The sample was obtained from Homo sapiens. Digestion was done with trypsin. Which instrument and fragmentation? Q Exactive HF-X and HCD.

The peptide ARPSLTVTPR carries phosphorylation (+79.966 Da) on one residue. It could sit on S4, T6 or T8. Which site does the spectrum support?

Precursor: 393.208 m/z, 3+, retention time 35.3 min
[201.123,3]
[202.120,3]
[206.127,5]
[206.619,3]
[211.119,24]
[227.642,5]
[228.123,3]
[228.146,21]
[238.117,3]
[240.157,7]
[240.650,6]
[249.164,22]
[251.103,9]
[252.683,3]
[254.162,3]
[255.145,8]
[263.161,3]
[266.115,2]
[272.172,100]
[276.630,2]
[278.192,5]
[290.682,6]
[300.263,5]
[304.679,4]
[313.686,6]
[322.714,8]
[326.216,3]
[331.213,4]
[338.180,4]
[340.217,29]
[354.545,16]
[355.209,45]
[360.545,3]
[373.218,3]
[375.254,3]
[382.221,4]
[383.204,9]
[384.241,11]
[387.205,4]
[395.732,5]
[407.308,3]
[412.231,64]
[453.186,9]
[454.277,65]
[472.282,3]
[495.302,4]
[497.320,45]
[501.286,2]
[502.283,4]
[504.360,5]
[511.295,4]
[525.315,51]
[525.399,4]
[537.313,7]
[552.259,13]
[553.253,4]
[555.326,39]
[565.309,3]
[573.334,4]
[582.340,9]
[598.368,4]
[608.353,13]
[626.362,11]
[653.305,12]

y3 at 453.186, y4 at 552.259 and b6 at 626.362: consistent with T8, not with T6. Judged by b4 at 412.231, b5 at 525.315 and y4 at 552.259, the fit is to T8 and not to S4. It sits on T8: ARPSLTVT(ph)PR.

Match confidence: very strong
Peaks accounted for: {"internal SL": 201.123, "b4++": 206.619, "b2-NH3": 211.119, "y4-H3PO4++": 227.642, "b2": 228.146, "y2-H2O": 254.162, "y2-NH3": 255.145, "b5++": 263.161, "y2": 272.172, "y4++": 276.630, "b6-H2O++": 304.679, "b6++": 313.686, "y3-H3PO4": 355.209, "p-H3PO4+++": 360.545, "p-H2O+++": 387.205, "b4": 412.231, "y3": 453.186, "y4-H3PO4": 454.277, "a5": 497.320, "b5": 525.315, "y4": 552.259, "y5-H3PO4": 555.326, "a6": 598.368, "b6-H2O": 608.353, "b6": 626.362, "y5": 653.305}